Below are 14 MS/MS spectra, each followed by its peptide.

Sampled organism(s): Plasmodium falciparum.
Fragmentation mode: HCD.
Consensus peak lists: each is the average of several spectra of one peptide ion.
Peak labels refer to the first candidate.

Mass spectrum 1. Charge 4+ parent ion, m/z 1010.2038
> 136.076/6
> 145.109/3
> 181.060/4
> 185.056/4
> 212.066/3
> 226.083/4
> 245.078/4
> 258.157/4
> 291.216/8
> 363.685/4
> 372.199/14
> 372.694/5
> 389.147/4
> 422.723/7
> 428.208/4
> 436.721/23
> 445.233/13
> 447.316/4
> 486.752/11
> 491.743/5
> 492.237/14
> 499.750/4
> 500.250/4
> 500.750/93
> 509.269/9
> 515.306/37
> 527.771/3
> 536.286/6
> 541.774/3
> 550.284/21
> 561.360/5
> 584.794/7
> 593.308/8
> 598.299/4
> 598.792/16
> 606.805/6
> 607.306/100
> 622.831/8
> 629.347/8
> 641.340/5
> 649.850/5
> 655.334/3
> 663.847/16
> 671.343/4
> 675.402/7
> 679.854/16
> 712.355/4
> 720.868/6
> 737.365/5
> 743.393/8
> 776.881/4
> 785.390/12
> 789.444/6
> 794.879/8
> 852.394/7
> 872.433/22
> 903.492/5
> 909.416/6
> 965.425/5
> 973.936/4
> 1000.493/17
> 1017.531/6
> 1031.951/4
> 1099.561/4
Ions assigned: 136.076 -> immonium Y, 145.109 -> cleaved tag, 245.078 -> int. DE, 258.157 -> b3(2+), 363.685 -> b5-NH3(2+), 372.199 -> b5(2+), 428.208 -> b6-NH3(2+), 436.721 -> b6(2+), 447.316 -> y2, 491.743 -> b7-H2O(2+), 492.237 -> b7-NH3(2+), 500.750 -> b7(2+), 509.269 -> y7(2+), 515.306 -> b3, 541.774 -> b8-NH3(2+), 550.284 -> b8(2+), 561.360 -> y3, 598.299 -> b9-H2O(2+), 598.792 -> b9-NH3(2+), 607.306 -> b9(2+), 622.831 -> y9(2+), 629.347 -> b4, 655.334 -> b10-NH3(2+), 663.847 -> b10(2+), 671.343 -> y10-NH3(2+), 675.402 -> y4, 679.854 -> y10(2+), 712.355 -> b11-NH3(2+), 720.868 -> b11(2+), 737.365 -> y11(2+), 743.393 -> b5, 776.881 -> b12-NH3(2+), 785.390 -> b12(2+), 789.444 -> y5, 794.879 -> y12(2+), 852.394 -> y13(2+), 872.433 -> b6, 903.492 -> y6, 909.416 -> y14(2+), 965.425 -> y15-NH3(2+), 973.936 -> y15(2+), 1000.493 -> b7, 1017.531 -> y7, 1099.561 -> b8
Peptide candidates:
* (itraq4)-RVDNNEQVNINEYDEDENDDDNNINNNNNK(itraq4)R (confidence 0.99)
Residues whose order the peaks leave open: R1-D3, Y13-D16, N23-I24, K30-R31

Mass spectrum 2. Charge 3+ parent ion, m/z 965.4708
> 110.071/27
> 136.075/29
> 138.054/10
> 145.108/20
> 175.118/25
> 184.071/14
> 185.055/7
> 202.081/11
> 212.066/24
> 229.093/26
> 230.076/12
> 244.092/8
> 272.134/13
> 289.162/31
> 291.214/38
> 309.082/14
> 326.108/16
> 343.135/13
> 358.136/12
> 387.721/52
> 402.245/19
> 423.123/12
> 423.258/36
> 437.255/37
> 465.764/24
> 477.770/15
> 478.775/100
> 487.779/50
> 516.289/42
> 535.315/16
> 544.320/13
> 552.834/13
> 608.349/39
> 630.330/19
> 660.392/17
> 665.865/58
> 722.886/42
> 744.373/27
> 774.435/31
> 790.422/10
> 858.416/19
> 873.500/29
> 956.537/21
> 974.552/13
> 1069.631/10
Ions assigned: 136.075 -> immonium Y, 145.108 -> cleaved tag, 175.118 -> y1, 184.071 -> int. SN-H2O, 202.081 -> int. SN, 229.093 -> int. NN, 230.076 -> int. DN, 244.092 -> int. EN, 272.134 -> y2-NH3, 289.162 -> y2, 343.135 -> int. NNN, 358.136 -> int. QDN, 387.721 -> b4(2+), 402.245 -> y3, 437.255 -> b5(2+), 478.775 -> b6-H2O(2+), 487.779 -> b6(2+), 516.289 -> y4, 535.315 -> b7-H2O(2+), 544.320 -> b7(2+), 608.349 -> b8(2+), 630.330 -> y5, 660.392 -> b3, 665.865 -> b9(2+), 722.886 -> b10(2+), 744.373 -> y6, 774.435 -> b4, 858.416 -> y7, 873.500 -> b5, 956.537 -> b6-H2O, 974.552 -> b6, 1069.631 -> b7-H2O
Peptide candidates:
* (itraq4)-NK(itraq4)ENVTIQDNYSNNNNNNNINR (confidence 0.99)
Residues whose order the peaks leave open: N1-E3, Y11-N15

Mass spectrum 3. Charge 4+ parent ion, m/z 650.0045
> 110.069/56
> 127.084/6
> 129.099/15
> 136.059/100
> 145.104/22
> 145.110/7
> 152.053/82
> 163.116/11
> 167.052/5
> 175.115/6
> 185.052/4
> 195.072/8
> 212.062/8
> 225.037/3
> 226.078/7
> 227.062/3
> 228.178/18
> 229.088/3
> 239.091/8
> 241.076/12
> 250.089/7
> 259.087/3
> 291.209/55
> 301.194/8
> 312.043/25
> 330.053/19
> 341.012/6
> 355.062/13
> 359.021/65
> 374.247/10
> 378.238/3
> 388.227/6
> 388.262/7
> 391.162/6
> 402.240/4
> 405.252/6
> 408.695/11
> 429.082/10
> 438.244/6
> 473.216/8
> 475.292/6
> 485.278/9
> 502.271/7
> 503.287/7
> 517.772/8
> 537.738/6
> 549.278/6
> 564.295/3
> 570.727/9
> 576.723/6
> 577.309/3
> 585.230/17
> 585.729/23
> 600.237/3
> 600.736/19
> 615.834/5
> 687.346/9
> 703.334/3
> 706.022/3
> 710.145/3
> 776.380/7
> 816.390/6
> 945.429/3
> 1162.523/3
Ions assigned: 145.110 -> cleaved tag, 291.209 -> y1, 374.247 -> y2-CH4SO, 408.695 -> b6(2+), 438.244 -> y2, 473.216 -> b7(2+), 503.287 -> y3-CH4SO, 537.738 -> b8(2+), 549.278 -> y3-H2O, 687.346 -> b5, 816.390 -> b6, 945.429 -> b7
Peptide candidates:
* (itraq4)-RGAEEEEEEEDDDS(ph)GEEM(ox)K(itraq4) (confidence 0.90)
Residues whose order the peaks leave open: R1-E5, E9-E17

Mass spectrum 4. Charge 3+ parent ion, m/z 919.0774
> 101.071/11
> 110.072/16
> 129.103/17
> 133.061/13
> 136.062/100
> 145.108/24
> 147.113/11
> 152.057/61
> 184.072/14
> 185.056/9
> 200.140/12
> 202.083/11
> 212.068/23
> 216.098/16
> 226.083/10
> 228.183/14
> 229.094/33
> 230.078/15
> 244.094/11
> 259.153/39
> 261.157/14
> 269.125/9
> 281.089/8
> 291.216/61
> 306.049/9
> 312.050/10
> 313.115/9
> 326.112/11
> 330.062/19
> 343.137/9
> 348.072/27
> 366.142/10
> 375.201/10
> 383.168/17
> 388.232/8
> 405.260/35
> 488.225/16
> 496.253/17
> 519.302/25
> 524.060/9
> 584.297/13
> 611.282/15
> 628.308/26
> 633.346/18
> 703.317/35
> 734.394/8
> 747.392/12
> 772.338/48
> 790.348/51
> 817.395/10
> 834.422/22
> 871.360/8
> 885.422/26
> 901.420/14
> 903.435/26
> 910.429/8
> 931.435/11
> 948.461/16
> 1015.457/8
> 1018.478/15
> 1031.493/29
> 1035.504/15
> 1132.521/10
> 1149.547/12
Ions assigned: 101.071 -> immonium Q, 145.108 -> cleaved tag, 184.072 -> int. SN-H2O, 202.083 -> int. SN, 216.098 -> int. NT, 226.083 -> int. NE-H2O, 229.094 -> int. NN, 230.078 -> int. DN, 244.094 -> int. NE, 259.153 -> b1, 291.216 -> y1, 343.137 -> int. NNN, 388.232 -> y2-NH3, 405.260 -> y2, 488.225 -> int. IQMD, 519.302 -> y3, 633.346 -> y4, 703.317 -> b5, 747.392 -> y5, 772.338 -> b6-H2O, 790.348 -> b6, 817.395 -> y6-NH3, 834.422 -> y6, 885.422 -> b7-H2O, 903.435 -> b7, 931.435 -> y7-NH3, 948.461 -> y7, 1018.478 -> y8-NH3, 1031.493 -> b8, 1035.504 -> y8, 1132.521 -> y9-NH3, 1149.547 -> y9
Peptide candidates:
* (itraq4)-NSNNESIQMDNTNNSNSNNNNK(itraq4) (confidence 0.99)
Protein: MATH and LRR domain-containing protein PFE0570w (PFE0570w, Q8I3Z1)
Residues whose order the peaks leave open: S2-E5, M9-N13

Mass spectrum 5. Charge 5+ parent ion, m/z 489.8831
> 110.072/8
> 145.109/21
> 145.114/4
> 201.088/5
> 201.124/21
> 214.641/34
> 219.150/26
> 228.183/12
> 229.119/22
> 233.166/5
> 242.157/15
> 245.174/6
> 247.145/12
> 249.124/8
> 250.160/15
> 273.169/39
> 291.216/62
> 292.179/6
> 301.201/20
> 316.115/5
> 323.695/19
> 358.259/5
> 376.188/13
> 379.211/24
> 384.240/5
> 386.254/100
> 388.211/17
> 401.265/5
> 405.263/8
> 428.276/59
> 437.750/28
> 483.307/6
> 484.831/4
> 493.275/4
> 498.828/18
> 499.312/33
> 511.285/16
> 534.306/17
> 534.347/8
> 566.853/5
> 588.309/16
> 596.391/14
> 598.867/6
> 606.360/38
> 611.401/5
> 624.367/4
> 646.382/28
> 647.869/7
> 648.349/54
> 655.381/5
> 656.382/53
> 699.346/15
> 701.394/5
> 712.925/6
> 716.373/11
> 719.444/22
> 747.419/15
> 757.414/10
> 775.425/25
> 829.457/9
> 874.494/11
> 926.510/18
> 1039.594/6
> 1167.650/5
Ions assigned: 110.072 -> immonium H, 145.109 -> cleaved tag, 201.088 -> int. AE, 201.124 -> int. DL-CO, 214.641 -> y2(2+), 219.150 -> int. FV-CO, 229.119 -> int. DL, 245.174 -> a1, 247.145 -> int. FV, 250.160 -> y3(2+), 273.169 -> b1, 291.216 -> y1, 316.115 -> int. AED, 323.695 -> y4(2+), 358.259 -> a2, 376.188 -> int. DLF, 379.211 -> y5-H2O(2+), 386.254 -> b2, 401.265 -> int. QK(itraq4), 428.276 -> y2, 437.750 -> y6(2+), 483.307 -> b3, 498.828 -> b6(2+), 499.312 -> y3, 511.285 -> y7(2+), 534.347 -> b7(2+), 588.309 -> int. K(itraq4)AED, 596.391 -> b4, 598.867 -> b8(2+), 611.401 -> int. PLQK(itraq4), 646.382 -> y4, 647.869 -> b9-NH3(2+), 656.382 -> b9(2+), 712.925 -> b10(2+), 716.373 -> y11-H2O(2+), 757.414 -> y5-H2O, 775.425 -> y5, 874.494 -> y6
Peptide candidates:
* (itraq4)-QLPLQK(itraq4)AEDLFVEFAHK(itraq4) (confidence 0.99)
Residues whose order the peaks leave open: Q5-K6

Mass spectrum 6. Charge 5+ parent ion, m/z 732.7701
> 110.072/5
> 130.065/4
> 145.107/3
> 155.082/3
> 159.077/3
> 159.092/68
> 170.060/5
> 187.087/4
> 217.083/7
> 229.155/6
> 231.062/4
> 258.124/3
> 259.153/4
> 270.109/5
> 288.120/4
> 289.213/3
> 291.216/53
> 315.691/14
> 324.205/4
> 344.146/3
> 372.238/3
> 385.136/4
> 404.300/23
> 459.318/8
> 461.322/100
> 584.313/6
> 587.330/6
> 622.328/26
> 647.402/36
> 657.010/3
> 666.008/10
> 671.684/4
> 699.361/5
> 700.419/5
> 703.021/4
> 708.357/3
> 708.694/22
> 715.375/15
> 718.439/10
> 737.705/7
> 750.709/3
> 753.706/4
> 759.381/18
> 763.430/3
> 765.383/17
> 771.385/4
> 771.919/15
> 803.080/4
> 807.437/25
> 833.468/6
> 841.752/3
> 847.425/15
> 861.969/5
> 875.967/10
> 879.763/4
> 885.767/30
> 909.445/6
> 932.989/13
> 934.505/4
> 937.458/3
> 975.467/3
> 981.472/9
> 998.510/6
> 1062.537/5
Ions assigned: 110.072 -> immonium H, 145.107 -> cleaved tag, 159.092 -> immonium W, 217.083 -> int. TD, 231.062 -> int. DD, 258.124 -> int. AW, 259.153 -> b1, 270.109 -> int. DAT-H2O, 288.120 -> int. DAT, 291.216 -> y1, 315.691 -> y4-NH3(2+), 324.205 -> y4(2+), 344.146 -> int. LDD, 372.238 -> b2, 404.300 -> y2, 461.322 -> y3, 584.313 -> b14(3+), 587.330 -> b4, 622.328 -> b15(3+), 647.402 -> y4, 666.008 -> b16(3+), 700.419 -> b5, 708.694 -> b17(3+), 715.375 -> b11(2+), 718.439 -> y5, 737.705 -> b18(3+), 771.385 -> b19(3+), 771.919 -> b12(2+), 807.437 -> b13(2+), 833.468 -> y6, 847.425 -> b21(3+), 875.967 -> b14(2+), 885.767 -> b22(3+), 909.445 -> b23(3+), 932.989 -> b15(2+), 981.472 -> b25(3+), 998.510 -> b16(2+), 1062.537 -> b17(2+)
Peptide candidates:
* (itraq4)-NLSQILSDREEIAHNMQSTLDDATDAWGIK(itraq4) (confidence 0.99)
Residues whose order the peaks leave open: S3-Q4, L6-E11, L20-D21

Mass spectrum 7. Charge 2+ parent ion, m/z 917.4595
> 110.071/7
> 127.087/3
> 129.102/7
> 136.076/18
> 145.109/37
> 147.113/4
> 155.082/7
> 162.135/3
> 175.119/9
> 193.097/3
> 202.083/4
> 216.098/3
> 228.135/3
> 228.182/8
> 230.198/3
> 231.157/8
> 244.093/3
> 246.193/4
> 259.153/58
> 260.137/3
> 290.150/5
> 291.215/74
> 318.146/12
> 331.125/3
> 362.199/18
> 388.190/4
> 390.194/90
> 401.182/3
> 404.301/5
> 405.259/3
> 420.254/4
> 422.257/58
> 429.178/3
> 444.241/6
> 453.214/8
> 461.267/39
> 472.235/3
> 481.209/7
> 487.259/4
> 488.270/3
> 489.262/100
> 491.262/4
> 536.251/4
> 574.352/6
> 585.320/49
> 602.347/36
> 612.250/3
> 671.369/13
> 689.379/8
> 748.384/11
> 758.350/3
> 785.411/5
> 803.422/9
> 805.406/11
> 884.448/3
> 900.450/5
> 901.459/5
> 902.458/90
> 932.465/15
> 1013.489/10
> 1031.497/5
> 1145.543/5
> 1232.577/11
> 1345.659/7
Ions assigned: 127.087 -> int. PG-CO, 136.076 -> immonium Y, 145.109 -> cleaved tag, 155.082 -> int. PG, 202.083 -> int. SN, 216.098 -> int. NE-CO, 231.157 -> a1, 244.093 -> int. NE, 259.153 -> b1, 291.215 -> y1, 318.146 -> int. PGY, 331.125 -> int. SNE, 362.199 -> a2, 390.194 -> b2, 422.257 -> y2, 461.267 -> a3, 472.235 -> b3-NH3, 481.209 -> int. PGYY, 489.262 -> b3, 574.352 -> a4, 585.320 -> y3, 602.347 -> b4, 612.250 -> int. PGYYM, 671.369 -> b5-H2O, 689.379 -> b5, 748.384 -> y4, 785.411 -> b6-H2O, 803.422 -> b6, 805.406 -> y5, 902.458 -> y6, 932.465 -> b7, 1013.489 -> y7-H2O, 1031.497 -> y7, 1145.543 -> y8, 1232.577 -> y9, 1345.659 -> y10
Peptide candidates:
* (itraq4)-NMVLSNEPGYYMK(itraq4) (confidence 0.99)
Protein: Aminopeptidase P (APP, A0A144A2H0)
Residues whose order the peaks leave open: none

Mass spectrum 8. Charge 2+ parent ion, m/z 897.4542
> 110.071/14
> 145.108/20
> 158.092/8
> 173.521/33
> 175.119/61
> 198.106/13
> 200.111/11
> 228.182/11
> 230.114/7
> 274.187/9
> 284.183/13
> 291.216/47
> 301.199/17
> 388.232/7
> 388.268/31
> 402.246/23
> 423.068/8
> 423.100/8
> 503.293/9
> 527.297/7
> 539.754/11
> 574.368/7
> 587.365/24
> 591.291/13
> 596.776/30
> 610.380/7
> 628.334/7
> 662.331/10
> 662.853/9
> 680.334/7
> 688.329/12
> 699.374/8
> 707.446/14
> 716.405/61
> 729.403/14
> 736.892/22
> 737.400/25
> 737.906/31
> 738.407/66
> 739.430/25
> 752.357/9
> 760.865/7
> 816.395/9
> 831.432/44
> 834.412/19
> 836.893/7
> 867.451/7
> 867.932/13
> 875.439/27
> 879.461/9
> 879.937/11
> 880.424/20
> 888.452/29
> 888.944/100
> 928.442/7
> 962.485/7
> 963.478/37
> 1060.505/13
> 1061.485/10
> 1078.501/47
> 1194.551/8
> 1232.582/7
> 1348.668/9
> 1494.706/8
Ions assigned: 145.108 -> cleaved tag, 158.092 -> y1-NH3, 175.119 -> y1, 230.114 -> int. TQ, 274.187 -> y2, 402.246 -> y3, 503.293 -> y4, 539.754 -> b8(2+), 596.776 -> b9(2+), 688.329 -> b11-NH3(2+), 699.374 -> y6-NH3, 716.405 -> y6, 752.357 -> b12-NH3(2+), 760.865 -> b12(2+), 831.432 -> y7, 888.452 -> p-H2O(2+), 888.944 -> p-NH3(2+), 928.442 -> y8-H2O, 963.478 -> b7, 1060.505 -> y9, 1061.485 -> b8-NH3, 1078.501 -> b8, 1232.582 -> y11
Peptide candidates:
* (itraq4)-RFNTANDDNVTQVR (confidence 0.99)
Residues whose order the peaks leave open: R1-N3, T4-A5, N6-D7

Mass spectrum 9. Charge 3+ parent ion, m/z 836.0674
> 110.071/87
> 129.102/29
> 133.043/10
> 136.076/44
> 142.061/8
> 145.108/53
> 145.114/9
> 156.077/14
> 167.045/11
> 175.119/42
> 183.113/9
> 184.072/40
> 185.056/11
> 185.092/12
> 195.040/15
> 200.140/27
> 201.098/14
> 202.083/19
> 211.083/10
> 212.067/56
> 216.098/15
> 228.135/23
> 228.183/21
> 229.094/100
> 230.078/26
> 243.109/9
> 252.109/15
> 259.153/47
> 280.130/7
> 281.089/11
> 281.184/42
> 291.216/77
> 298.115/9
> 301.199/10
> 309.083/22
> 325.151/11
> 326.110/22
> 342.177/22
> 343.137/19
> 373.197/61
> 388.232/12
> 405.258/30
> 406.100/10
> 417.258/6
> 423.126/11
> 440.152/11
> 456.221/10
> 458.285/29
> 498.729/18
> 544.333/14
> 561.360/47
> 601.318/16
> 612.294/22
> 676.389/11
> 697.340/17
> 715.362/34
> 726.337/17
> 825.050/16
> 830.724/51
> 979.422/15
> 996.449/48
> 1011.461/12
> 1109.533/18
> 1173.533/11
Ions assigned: 133.043 -> immonium C(cam), 145.108 -> cleaved tag, 175.119 -> y1, 259.153 -> b1, 281.184 -> y3(2+), 342.177 -> int. NIN, 343.137 -> int. NNN, 373.197 -> b2, 456.221 -> int. NINN, 458.285 -> a3, 498.729 -> y6(2+), 544.333 -> y3-NH3, 561.360 -> y3, 612.294 -> y8(2+), 676.389 -> y4, 697.340 -> b5-NH3, 726.337 -> y10(2+), 979.422 -> y6-NH3, 996.449 -> y6, 1109.533 -> y7
Peptide candidates:
* (itraq4)-NNINNINNNNNIC(cam)C(cam)DNK(itraq4)R (confidence 0.99)
Residues whose order the peaks leave open: I3-N8, N16-K17

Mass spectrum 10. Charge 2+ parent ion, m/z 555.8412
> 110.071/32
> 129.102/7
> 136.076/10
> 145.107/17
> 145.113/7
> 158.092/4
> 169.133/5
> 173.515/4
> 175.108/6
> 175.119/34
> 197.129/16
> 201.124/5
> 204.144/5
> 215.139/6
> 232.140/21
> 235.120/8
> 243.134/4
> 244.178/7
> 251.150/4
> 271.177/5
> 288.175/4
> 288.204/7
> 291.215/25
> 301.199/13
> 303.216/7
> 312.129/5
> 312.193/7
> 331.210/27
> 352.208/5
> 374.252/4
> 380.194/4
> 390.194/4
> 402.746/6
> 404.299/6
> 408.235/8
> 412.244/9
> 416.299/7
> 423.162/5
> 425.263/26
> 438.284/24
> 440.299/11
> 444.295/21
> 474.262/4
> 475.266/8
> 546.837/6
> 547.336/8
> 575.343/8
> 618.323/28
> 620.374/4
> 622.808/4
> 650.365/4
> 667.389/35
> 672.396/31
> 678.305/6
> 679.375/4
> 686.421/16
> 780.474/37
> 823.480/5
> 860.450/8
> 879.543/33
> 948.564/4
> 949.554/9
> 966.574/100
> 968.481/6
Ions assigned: 110.071 -> immonium H, 145.107 -> cleaved tag, 158.092 -> y1-NH3, 175.119 -> y1, 204.144 -> a1, 215.139 -> int. LE-CO, 232.140 -> b1, 243.134 -> int. LE, 251.150 -> int. HL, 271.177 -> y2-NH3, 288.204 -> y2, 303.216 -> a2, 331.210 -> b2, 380.194 -> int. LEH, 408.235 -> y3-NH3, 412.244 -> b6(2+), 416.299 -> a3, 425.263 -> y3, 444.295 -> b3, 546.837 -> p-H2O(2+), 650.365 -> y5-NH3, 667.389 -> y5, 686.421 -> b5, 780.474 -> y6, 823.480 -> b6, 879.543 -> y7
Peptide candidates:
* (itraq4)-SVILEHLR (confidence 0.99)
Residues whose order the peaks leave open: L4-E5

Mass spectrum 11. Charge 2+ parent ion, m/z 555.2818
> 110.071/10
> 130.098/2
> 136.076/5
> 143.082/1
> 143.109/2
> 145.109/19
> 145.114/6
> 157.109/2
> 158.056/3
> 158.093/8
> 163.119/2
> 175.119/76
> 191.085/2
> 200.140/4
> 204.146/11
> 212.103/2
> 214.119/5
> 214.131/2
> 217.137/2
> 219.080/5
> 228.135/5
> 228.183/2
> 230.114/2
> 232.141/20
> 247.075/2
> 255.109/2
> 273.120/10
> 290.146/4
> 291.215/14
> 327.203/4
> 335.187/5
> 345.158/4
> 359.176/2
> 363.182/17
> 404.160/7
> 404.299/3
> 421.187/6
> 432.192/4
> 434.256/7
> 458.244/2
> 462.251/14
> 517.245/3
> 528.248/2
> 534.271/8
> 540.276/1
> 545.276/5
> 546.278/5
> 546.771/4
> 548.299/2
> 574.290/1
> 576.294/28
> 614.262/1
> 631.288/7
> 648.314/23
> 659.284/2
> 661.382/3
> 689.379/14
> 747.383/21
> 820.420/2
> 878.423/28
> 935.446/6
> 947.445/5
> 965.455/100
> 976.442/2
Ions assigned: 145.109 -> cleaved tag, 157.109 -> y1-H2O, 158.093 -> y1-NH3, 175.119 -> y1, 200.140 -> int. NL-CO, 204.146 -> a1, 214.119 -> int. VN, 219.080 -> int. MD-CO, 228.135 -> int. NL, 232.141 -> b1, 247.075 -> int. MD, 273.120 -> y2-NH3, 290.146 -> y2, 327.203 -> int. VNL, 335.187 -> a2, 345.158 -> int. MVN, 359.176 -> int. NLM, 363.182 -> b2, 404.160 -> y3-NH3, 421.187 -> y3, 434.256 -> a3, 458.244 -> int. MVNL, 462.251 -> b3, 517.245 -> y4-NH3, 534.271 -> y4, 546.278 -> p-H2O(2+), 546.771 -> p-NH3(2+), 548.299 -> a4, 576.294 -> b4, 631.288 -> y5-NH3, 648.314 -> y5, 661.382 -> a5, 689.379 -> b5, 747.383 -> y6, 820.420 -> b6, 878.423 -> y7, 935.446 -> b7
Peptide candidates:
* (itraq4)-SMVNLMDR (confidence 0.99)
Residues whose order the peaks leave open: none

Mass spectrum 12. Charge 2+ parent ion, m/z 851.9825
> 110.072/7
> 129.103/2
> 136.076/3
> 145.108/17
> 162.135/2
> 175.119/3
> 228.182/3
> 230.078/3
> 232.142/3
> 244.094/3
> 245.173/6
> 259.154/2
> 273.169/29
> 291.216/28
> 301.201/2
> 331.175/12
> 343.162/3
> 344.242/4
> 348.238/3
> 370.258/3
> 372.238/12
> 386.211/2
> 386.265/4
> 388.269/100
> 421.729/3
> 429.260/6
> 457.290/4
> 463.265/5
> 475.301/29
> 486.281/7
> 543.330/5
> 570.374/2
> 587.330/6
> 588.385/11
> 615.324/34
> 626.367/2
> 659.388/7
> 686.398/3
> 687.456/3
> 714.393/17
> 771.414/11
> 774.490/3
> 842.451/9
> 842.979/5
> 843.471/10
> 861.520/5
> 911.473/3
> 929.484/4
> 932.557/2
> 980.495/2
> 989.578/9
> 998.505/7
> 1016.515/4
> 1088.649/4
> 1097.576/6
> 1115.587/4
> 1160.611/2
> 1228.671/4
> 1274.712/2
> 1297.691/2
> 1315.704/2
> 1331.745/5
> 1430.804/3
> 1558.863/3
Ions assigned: 145.108 -> cleaved tag, 244.094 -> int. GGE, 245.173 -> a1, 273.169 -> b1, 291.216 -> y1, 343.162 -> int. VGGE, 344.242 -> a2, 370.258 -> y2-H2O, 372.238 -> b2, 388.269 -> y2, 429.260 -> b3, 457.290 -> y3-H2O, 475.301 -> y3, 486.281 -> b4, 570.374 -> y4-H2O, 587.330 -> a5, 588.385 -> y4, 615.324 -> b5, 686.398 -> a6, 687.456 -> y5, 714.393 -> b6, 771.414 -> b7, 774.490 -> y6, 842.451 -> b8, 842.979 -> p-H2O(2+), 843.471 -> p-NH3(2+), 861.520 -> y7, 911.473 -> b9-H2O, 929.484 -> b9, 932.557 -> y8, 989.578 -> y9, 998.505 -> b10-H2O, 1016.515 -> b10, 1088.649 -> y10, 1097.576 -> b11-H2O, 1115.587 -> b11, 1228.671 -> b12, 1274.712 -> y12, 1297.691 -> b13-H2O, 1315.704 -> b13, 1331.745 -> y13, 1430.804 -> y14
Peptide candidates:
* (itraq4)-QVGGEVGASSVLSPK(itraq4) (confidence 0.99)
Residues whose order the peaks leave open: none

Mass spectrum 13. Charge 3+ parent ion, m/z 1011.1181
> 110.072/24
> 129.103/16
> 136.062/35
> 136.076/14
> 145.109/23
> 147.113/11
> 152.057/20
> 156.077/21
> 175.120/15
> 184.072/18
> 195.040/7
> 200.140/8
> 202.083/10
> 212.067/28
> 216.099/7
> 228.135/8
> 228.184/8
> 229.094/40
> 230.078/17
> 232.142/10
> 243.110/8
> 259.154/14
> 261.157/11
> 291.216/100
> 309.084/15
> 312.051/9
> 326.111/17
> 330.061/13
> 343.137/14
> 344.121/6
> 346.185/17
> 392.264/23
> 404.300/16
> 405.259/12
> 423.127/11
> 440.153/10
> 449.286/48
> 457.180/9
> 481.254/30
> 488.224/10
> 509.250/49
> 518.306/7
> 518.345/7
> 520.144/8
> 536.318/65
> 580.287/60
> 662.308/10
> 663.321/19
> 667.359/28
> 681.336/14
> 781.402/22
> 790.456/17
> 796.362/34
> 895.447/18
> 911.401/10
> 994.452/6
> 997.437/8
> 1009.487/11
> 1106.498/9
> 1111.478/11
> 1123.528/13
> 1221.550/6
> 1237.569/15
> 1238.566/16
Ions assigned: 136.076 -> immonium Y, 145.109 -> cleaved tag, 184.072 -> int. NS-H2O, 200.140 -> int. NL-CO, 202.083 -> int. NS, 228.135 -> int. NL, 229.094 -> int. NN, 230.078 -> int. DN, 232.142 -> b1, 291.216 -> y1, 343.137 -> int. NNN, 346.185 -> b2, 392.264 -> y2, 449.286 -> y3, 457.180 -> int. NNNN, 481.254 -> a3, 509.250 -> b3, 518.306 -> y4-H2O, 536.318 -> y4, 580.287 -> b4, 663.321 -> b5-H2O, 667.359 -> y5, 681.336 -> b5, 781.402 -> y6, 796.362 -> b6, 895.447 -> y7, 997.437 -> b8, 1009.487 -> y8, 1106.498 -> y9-NH3, 1111.478 -> b9, 1123.528 -> y9, 1237.569 -> y10, 1238.566 -> y10 iso1
Peptide candidates:
* (itraq4)-SNYATDNSNNNNNNLNNNNNMSGTK(itraq4) (confidence 0.99)
Residues whose order the peaks leave open: N7-S8, N10-L15

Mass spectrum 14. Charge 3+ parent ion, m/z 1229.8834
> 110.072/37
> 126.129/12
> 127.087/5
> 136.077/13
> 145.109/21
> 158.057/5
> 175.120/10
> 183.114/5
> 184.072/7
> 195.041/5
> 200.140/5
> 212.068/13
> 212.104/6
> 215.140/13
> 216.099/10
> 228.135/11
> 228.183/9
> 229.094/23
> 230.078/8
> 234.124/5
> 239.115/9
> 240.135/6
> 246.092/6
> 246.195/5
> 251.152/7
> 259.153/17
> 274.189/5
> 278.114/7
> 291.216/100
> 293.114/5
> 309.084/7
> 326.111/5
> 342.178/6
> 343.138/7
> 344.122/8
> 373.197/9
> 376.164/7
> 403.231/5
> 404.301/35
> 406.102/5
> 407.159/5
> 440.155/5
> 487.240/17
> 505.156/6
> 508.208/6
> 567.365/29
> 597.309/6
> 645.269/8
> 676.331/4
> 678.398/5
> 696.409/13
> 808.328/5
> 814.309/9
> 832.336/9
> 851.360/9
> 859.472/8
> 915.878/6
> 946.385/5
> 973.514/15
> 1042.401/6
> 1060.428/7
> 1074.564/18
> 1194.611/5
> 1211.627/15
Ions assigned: 110.072 -> immonium H, 136.077 -> immonium Y, 145.109 -> cleaved tag, 200.140 -> int. NI-CO, 216.099 -> int. TN, 228.135 -> int. NI, 229.094 -> int. NN, 230.078 -> int. ND, 239.115 -> int. HT, 246.092 -> int. NM, 251.152 -> int. IH, 259.153 -> b1, 274.189 -> y1-NH3, 278.114 -> int. NY, 291.216 -> y1, 293.114 -> int. YE, 342.178 -> int. NNI, 343.138 -> int. NNN, 344.122 -> int. NND, 373.197 -> b2, 376.164 -> int. NNF, 404.301 -> y2, 407.159 -> int. NYE, 487.240 -> b3, 508.208 -> int. TNYE, 567.365 -> y3, 597.309 -> y8-H2O(2+), 678.398 -> y4-H2O, 696.409 -> y4, 814.309 -> b6-NH3, 859.472 -> y5, 973.514 -> y6, 1042.401 -> b8-NH3, 1074.564 -> y7, 1211.627 -> y8
Peptide candidates:
* (itraq4)-NNNDNDNNNNNNINMDNNFIHTNYEYIK(itraq4) (confidence 0.90)
Residues whose order the peaks leave open: D4-I20